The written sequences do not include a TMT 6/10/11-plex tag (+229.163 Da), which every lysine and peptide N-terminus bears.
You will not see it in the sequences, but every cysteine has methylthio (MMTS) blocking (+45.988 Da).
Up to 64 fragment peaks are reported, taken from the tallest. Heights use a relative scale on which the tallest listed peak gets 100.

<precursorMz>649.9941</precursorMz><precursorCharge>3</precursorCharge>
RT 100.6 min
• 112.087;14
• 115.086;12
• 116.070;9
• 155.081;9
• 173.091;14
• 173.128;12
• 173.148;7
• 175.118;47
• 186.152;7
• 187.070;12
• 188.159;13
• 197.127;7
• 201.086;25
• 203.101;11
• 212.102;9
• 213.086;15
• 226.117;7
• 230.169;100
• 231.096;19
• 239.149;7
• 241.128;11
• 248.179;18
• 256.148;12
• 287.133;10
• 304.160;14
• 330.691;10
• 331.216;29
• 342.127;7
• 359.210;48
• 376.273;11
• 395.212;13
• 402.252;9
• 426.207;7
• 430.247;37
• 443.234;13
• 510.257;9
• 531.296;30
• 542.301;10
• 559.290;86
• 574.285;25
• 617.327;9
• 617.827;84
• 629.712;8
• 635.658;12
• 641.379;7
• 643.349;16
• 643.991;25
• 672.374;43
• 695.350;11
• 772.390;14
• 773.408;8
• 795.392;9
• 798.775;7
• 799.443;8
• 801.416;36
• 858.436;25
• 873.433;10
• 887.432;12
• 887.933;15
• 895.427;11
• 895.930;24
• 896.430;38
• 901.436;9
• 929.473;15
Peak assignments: y1 = 175.12; y2 = 304.16; y5²⁺ = 330.69; y6²⁺ = 395.21; y8²⁺ = 510.26; y10²⁺ = 574.29; y12²⁺ = 695.35; y14²⁺ = 795.39; b1 = 359.21; b2 = 430.25; b3 = 559.29; b4 = 672.37; b5 = 801.42; b6 = 858.44; b7 = 929.47; b14²⁺ = 887.43; y2-NH3 = 287.13; y3-NH3 = 443.23; y4-NH3 = 542.30; y5-NH3 = 643.35; y6-NH3 = 772.39; y7-NH3 = 901.44; a1 = 331.22; a2 = 402.25; a3 = 531.30; prec-H2O³⁺ = 643.99; internal AT-H2O = 155.08; internal AT = 173.09; internal EG = 187.07; internal AE = 201.09; internal TE-CO = 203.10; internal TE-H2O = 213.09; internal TE = 231.10; R-NH3 immonium = 112.09; intact tag = 230.17; b14²⁺ M+1 = 887.93
Best match: EAELEGATEETVRER
Match confidence: very strong, 99%
Modified residues: only the fixed ones
Calculated monoisotopic mass: 1946.9748 Da
Explained intensity: 69%
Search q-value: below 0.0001
Protein: Methylthioribose-1-phosphate isomerase (Mri1, Q5HZE4)
Position in protein: 110-124
Measured neutral mass: 1946.960 Da
Stretches of unproven order: T8-E9, T11-R13

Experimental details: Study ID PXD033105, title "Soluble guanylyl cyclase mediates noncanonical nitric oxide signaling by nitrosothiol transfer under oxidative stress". Organisms in this study: Mus musculus and Rattus norvegicus. Peptides were produced with trypsin as the protease. Which instrument? Q Exactive HF.